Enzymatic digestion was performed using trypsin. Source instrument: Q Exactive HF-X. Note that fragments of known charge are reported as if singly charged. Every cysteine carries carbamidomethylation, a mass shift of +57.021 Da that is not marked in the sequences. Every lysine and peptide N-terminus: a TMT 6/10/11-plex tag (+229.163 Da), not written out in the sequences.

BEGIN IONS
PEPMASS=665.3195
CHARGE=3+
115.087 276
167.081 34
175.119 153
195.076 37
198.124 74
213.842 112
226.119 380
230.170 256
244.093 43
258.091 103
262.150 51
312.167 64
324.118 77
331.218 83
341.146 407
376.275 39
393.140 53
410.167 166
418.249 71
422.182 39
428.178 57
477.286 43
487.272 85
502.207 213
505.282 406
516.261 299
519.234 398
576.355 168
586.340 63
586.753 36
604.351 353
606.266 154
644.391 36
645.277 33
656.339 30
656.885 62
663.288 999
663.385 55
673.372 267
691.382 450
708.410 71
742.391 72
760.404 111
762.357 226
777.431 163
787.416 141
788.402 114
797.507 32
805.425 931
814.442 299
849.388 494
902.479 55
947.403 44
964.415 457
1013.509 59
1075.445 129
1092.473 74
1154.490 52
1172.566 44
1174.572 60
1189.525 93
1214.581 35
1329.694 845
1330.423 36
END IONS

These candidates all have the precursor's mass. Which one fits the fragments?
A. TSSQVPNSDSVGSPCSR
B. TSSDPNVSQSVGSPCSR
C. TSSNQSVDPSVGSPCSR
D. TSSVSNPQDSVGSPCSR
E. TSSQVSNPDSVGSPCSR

Option D, TSSVSNPQDSVGSPCSR. A count of matched b and y ions gives 12 for A, 11 for B, 11 for C, 18 for D and 12 for E.

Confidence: near certain
Peak labels:
175.119,y1
262.150,y2
422.182,y3
519.234,y4
606.266,y5
663.288,y6
762.357,y7
849.388,y8
964.415,y9
1092.473,y10
1189.525,y11
331.218,b1
418.249,b2
505.282,b3
604.351,b4
691.382,b5
805.425,b6
902.479,b7
502.207,y4-17
645.277,y6-18
1075.445,y10-17
586.753,y11-17^2
487.272,b3-18
586.340,b4-18
673.372,b5-18
787.416,b6-18
788.402,b6-17
1013.509,b8-17
1214.581,b10-18
477.286,a3
576.355,a4
663.385,a5
777.431,a6
198.124,internal-PQ-28
226.119,internal-PQ
244.093,internal-QD
258.091,internal-PC
341.146,internal-PQD
428.178,internal-PQDS
230.170,cleaved tag